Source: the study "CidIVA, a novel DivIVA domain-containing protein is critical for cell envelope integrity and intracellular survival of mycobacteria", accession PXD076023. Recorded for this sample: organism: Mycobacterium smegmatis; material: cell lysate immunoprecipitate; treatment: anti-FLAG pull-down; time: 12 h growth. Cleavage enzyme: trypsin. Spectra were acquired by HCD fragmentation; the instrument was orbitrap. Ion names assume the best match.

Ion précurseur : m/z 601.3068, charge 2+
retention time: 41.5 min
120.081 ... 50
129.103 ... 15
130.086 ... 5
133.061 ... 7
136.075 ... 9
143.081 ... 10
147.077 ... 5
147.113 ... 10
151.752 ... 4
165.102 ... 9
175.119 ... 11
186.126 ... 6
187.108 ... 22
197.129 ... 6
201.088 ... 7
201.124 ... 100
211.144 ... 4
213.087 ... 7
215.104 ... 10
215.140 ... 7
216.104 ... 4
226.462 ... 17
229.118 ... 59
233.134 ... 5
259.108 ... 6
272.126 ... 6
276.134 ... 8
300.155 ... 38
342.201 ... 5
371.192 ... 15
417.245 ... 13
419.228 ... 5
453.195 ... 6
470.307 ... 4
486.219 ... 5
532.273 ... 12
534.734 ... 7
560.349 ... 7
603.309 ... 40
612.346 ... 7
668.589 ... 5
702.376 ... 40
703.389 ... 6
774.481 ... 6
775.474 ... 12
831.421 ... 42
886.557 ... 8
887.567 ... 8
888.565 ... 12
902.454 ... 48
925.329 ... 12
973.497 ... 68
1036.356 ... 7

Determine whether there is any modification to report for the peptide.
None.

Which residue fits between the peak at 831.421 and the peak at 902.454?
Gap: 71.033 | Match: alanine (A) | Residue mass: 71.037

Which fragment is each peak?
internal AA at 143.081, y1 at 175.119, internal AE at 201.088, a2 at 201.124, b2 at 229.118, internal AAE at 272.126, b3 at 300.155, b4 at 371.192, y3 at 417.245, y4 at 532.273, y5 at 603.309, y6 at 702.376, y7 at 831.421, y8 at 902.454, y9 at 973.497

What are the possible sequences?
DIAAEVADLER
Conf.: almost certain
Runners-up: none